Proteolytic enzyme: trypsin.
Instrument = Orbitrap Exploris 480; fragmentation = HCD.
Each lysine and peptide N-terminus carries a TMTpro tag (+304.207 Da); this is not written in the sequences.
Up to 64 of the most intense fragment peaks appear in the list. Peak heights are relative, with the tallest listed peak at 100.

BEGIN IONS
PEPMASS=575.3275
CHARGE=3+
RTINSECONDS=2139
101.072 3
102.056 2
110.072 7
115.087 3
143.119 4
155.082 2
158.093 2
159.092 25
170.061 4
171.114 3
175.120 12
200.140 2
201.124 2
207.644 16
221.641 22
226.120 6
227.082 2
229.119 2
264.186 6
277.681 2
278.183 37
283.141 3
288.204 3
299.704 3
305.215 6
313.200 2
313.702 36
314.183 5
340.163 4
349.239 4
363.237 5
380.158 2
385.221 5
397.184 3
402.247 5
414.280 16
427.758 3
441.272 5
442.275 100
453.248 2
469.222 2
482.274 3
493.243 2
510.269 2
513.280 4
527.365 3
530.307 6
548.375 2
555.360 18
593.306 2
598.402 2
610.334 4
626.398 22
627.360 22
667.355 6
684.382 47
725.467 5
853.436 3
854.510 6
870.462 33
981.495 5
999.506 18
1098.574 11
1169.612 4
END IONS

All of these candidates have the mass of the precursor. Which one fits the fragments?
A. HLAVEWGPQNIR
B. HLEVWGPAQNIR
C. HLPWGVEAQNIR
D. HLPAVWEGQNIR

Candidate A.

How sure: secure, 99%
Annotated peaks: 101.072 [immonium Q] | 102.056 [immonium E] | 110.072 [immonium H] | 143.119 [internal-AV-28] | 155.082 [internal-GP] | 158.093 [y1-17] | 159.092 [immonium W] | 171.114 [internal-AV] | 175.120 [y1] | 201.124 [internal-VE-28] | 221.641 [b1(2+)] | 226.120 [internal-PQ] | 229.119 [internal-VE] | 278.183 [b2(2+)] | 283.141 [internal-GPQ] | 288.204 [y2] | 305.215 [tag ion] | 313.702 [b3(2+)] | 314.183 [y5(2+)] | 340.163 [internal-PQN] | 363.237 [b4(2+)] | 385.221 [y3-17] | 397.184 [internal-GPQN] | 402.247 [y3] | 414.280 [a1] | 427.758 [b5(2+)] | 442.275 [b1] | 453.248 [internal-PQNI] | 469.222 [internal-WGPQ] | 513.280 [y4-17] | 527.365 [a2] | 530.307 [y4] | 555.360 [b2] | 598.402 [a3] | 610.334 [y5-17] | 626.398 [b3] | 627.360 [y5] | 667.355 [y6-17] | 684.382 [y6] | 725.467 [b4] | 853.436 [y7-17] | 854.510 [b5] | 870.462 [y7] | 981.495 [y8-18] | 999.506 [y8] | 1098.574 [y9] | 1169.612 [y10]